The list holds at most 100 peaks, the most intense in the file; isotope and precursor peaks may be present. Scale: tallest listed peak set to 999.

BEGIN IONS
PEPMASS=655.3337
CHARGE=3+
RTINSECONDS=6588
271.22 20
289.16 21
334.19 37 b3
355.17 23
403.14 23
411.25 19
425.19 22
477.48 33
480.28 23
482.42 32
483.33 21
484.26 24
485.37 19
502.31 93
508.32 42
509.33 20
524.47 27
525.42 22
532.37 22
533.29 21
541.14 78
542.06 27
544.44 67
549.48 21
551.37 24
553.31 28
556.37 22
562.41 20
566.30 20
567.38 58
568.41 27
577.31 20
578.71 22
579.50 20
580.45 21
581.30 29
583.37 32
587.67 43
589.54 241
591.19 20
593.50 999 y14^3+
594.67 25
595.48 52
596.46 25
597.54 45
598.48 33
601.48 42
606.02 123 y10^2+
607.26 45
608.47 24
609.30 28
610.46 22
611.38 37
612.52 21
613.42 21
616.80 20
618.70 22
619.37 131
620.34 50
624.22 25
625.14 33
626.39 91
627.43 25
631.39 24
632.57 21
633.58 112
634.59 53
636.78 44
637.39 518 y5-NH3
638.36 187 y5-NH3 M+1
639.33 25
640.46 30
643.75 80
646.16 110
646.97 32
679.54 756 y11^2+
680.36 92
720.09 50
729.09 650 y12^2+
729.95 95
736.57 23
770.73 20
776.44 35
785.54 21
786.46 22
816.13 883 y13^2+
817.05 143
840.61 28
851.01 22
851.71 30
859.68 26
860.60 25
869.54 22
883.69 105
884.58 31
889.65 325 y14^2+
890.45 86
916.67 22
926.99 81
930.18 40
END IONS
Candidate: DAFC[+71.0371]VFEQNQGLPLRR (good)
Modifications: propionamide on C4
Theoretical neutral mass: 1962.9734 Da
Precursor mass error: +3.0 ppm
Explained intensity: 55%
Cleavages seen: 5 of 15
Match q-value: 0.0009
Neutral mass: 1962.979 Da

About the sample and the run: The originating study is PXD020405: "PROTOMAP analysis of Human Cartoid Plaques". The sample under study is from Homo sapiens. Sample details: material: carotid atherosclerotic plaque tissue; clinical group: carotid atherosclerosis; method: SDS-PAGE in-gel tryptic digest, label-free LC-MS/MS; fraction: gel band 1. Proteins were cut into peptides with trypsin. Ion dissociation was performed by CID. Fragment masses are of low resolution, good to about 0.5 m/z.